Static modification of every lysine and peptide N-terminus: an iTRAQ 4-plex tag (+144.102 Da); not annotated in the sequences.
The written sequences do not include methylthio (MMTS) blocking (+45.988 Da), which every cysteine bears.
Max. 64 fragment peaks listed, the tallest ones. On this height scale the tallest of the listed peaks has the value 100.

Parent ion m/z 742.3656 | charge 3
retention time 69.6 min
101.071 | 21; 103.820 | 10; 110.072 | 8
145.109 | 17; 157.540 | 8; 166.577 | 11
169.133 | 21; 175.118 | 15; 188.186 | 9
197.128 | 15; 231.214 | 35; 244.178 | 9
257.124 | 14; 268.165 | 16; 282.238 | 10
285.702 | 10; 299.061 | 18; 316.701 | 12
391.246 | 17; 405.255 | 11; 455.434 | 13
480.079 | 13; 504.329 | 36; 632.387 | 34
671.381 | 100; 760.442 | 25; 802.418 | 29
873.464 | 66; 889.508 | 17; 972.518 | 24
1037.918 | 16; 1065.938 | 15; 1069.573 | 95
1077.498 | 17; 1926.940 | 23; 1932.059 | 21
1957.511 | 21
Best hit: VFLQQQCSPMAMPQSLAR
Posterior probability: 0.99
Runners-up: n/a
Modified residues: only the fixed ones; Molecular formula: C92[13C]3H157N26[15N]O26S4; Precursor error: +0.1 ppm; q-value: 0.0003; Source protein: Low molecular weight glutenin subunit (lmw-gs type-1, Q9XGE9); Residues: 212-229; Protein's organism: Triticum turgidum; Residues whose order the peaks leave open: Q6-M10, P13-A17
Fragment matches:
m/z 101.07: imm. Q
m/z 145.11: intact tag
m/z 175.12: y1
m/z 244.18: b1
m/z 391.25: b2
m/z 504.33: b3
m/z 632.39: b4
m/z 671.38: y6
m/z 760.44: b5
m/z 802.42: y7
m/z 873.46: y8

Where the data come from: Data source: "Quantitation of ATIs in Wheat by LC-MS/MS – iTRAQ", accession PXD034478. Species in the dataset: Triticum aestivum and Triticum turgidum subsp. durum. Flour extracted with 50% 1-propanol/Tris/DTT (total extractable protein), acetone precipitation, trypsin digestion, iTRAQ 4-plex labelling, high-pH RP fractionation into 12 fractions, nanoLC on PepMap C18 with Q Exactive HF DDA. Sample details: material: wholemeal flour (grain); extract: total extractable protein (50% 1-propanol, Tris-HCl, DTT), tryptic peptides; itraq mix: control cultivar (114, 116) and ATI-silenced line (115, 117). Proteins were subjected to digestion with trypsin. MS used: Q Exactive HF.